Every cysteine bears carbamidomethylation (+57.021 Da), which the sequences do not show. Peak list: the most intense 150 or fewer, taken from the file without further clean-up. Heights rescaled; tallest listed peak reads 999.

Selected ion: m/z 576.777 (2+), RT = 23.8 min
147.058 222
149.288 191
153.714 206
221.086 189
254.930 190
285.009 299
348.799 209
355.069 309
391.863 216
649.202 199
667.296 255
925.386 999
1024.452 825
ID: KVEEAFNCR [probable]
Mods: only the fixed ones
Calculated mass: 1151.5393 Da
Intensity explained: 48%
Bonds covered: 3 of 8
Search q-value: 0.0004
Taxon: Homo sapiens
Observed mass: 1151.539 Da
Order taken from the database: A5-R9
Ions assigned: 667.296 = y5, 925.386 = y7 +EE, 1024.452 = y8 +V

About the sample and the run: The specimen is from Homo sapiens. For digestion, trypsin was used. Instrument = Q Exactive; fragmentation = HCD.